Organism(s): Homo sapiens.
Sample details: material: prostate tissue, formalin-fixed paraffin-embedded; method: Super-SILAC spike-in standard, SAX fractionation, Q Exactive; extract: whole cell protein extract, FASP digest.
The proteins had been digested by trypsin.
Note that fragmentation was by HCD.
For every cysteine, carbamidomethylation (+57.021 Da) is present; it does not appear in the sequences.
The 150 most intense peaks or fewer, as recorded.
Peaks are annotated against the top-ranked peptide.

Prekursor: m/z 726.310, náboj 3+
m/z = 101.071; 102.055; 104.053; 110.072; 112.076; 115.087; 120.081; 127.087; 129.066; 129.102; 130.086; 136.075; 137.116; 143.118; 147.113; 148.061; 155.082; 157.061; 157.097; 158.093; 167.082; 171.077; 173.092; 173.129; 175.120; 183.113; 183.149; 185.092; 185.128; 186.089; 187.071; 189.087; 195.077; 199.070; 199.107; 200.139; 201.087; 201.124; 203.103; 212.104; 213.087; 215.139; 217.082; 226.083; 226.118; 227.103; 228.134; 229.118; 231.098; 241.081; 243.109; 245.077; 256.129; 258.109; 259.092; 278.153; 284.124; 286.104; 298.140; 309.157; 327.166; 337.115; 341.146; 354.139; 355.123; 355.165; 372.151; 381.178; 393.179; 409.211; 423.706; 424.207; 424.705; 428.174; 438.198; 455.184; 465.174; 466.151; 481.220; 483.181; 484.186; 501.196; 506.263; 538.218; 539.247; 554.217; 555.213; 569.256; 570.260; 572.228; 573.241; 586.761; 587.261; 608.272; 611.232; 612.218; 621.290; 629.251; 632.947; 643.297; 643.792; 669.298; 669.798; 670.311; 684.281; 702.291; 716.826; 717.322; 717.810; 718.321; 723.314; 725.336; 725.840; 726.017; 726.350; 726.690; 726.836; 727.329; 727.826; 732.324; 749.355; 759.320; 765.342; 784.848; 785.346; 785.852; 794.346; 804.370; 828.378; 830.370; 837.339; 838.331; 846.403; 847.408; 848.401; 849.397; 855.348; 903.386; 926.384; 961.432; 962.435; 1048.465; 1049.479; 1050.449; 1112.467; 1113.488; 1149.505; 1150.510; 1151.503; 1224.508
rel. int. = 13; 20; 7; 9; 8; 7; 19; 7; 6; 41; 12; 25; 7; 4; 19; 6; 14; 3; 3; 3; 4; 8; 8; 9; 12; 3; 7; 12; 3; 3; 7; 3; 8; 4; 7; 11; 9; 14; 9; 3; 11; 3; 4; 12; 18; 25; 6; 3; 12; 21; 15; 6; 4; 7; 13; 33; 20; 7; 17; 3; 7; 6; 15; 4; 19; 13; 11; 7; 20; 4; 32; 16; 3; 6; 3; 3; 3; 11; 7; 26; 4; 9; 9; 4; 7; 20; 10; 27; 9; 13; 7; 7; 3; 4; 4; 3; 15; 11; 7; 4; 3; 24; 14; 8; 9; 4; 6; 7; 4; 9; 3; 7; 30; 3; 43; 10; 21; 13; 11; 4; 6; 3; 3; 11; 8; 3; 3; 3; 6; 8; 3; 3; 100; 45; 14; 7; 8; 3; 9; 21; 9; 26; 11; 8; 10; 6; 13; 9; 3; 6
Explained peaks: 147.113: y1; 278.153: y2; 393.179: y3; 506.263: y4; 621.290: y5; 749.355: y6; 846.403: y7; 423.706: y7^2+; 961.432: y8; 481.220: y8^2+; 1048.465: y9; 1149.505: y10; 259.092: b2; 501.196: b4; 572.228: b5; 629.251: b6; 855.348: b8; 926.384: b9; 129.102: y1-H2O; 130.086: y1-NH3; 732.324: y6-NH3; 716.826: y13-H2O^2+; 765.342: y14-H2O^2+; 794.346: y15-NH3^2+; 241.081: b2-H2O; 355.123: b3-H2O; 483.181: b4-H2O; 554.217: b5-H2O; 555.213: b5-NH3; 611.232: b6-H2O; 612.218: b6-NH3; 837.339: b8-H2O; 838.331: b8-NH3; 102.055: a1; 231.098: a2; 127.087: internal-GP-CO; 129.066: internal-AG; 155.082: internal-GP; 171.077: internal-TS-H2O; 173.092: internal-AT; 185.092: internal-DP-CO; 189.087: internal-TS; 199.107: internal-PE-CO; 201.087: internal-EA; 201.124: internal-DL-CO; 203.103: internal-TT; 213.087: internal-DP; 226.118: internal-PQ; 227.103: internal-PE; 229.118: internal-DL; 243.109: internal-NQ; 284.124: internal-GPE; 298.140: internal-PEA; 341.146: internal-DPQ; 354.139: internal-ENQ-H2O; 372.151: internal-ENQ; 569.256: internal-PQDLD; 101.071: imm Q; 104.053: imm M; 424.207: y7^2+ M+1; 424.705: y7^2+ M+2; 484.186: b4-H2O M+1; 570.260: internal-PQDLD M+1; 717.322: y13-H2O^2+ M+1; 847.408: y7 M+1; 962.435: y8 M+1; 1150.510: y10 M+1
Proposed sequence: EENQAGPEATTSDPQDLDMK selected as M+1, probable, 90%
Modified residues: none
Molecular formula: C87H138N24O39S
Theoretical neutral mass: 2174.9274 Da
Intensity explained: 60%
From protein: Paralemmin-1 (PALM, O75781)
Residues: 358-377